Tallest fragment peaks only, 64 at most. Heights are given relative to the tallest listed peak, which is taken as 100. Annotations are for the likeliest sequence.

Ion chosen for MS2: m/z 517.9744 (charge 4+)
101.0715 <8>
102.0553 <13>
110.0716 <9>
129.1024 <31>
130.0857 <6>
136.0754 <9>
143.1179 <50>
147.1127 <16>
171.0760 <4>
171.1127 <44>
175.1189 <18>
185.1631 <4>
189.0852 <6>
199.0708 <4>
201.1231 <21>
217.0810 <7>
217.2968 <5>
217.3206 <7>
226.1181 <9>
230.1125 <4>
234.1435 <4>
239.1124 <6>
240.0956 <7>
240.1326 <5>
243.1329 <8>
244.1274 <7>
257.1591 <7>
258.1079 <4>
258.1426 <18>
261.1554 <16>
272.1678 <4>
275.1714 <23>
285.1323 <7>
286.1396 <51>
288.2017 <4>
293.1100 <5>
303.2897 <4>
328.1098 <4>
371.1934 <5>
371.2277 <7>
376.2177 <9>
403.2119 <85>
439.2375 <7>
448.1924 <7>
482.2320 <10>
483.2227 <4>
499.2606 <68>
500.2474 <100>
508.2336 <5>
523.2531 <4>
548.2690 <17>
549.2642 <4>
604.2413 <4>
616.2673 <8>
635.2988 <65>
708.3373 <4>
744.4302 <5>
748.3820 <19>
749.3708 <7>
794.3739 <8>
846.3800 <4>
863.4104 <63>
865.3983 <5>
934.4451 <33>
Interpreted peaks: immonium E (102.0553) | immonium H (110.0716) | y1-H2O (129.1024) | y1-NH3 (130.0857) | immonium Y (136.0754) | y1 (147.1127) | b2 (285.1323) | b3 (448.1924) | y8++ (508.2336) | b5-H2O (604.2413) | y10++ (616.2673)
Hits: {"HFYSSSESEEEEESHKK": 0.90}
Modifications: none
Explained intensity: 11%
Cleavages seen: 5 of 16
Protein: SH3-containing GRB2-like protein 3-interacting protein 1 (SGIP1, Q9BQI5)
Organism: Homo sapiens
Looks chimeric with: VADISGDTQK [z=2] - b2 (171.1127) | y2 (275.1714) | b3 (286.1396) | y3 (376.2177) | y7 (748.3820) | y9 (934.4451)

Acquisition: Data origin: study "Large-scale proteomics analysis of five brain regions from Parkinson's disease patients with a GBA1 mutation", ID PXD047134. The biological material was derived from Homo sapiens. Experimental condition: material: brain tissue; clinical group: idiopathic Parkinson's disease. Digestion was done with trypsin. Which instrument and fragmentation? Q Exactive HF and HCD.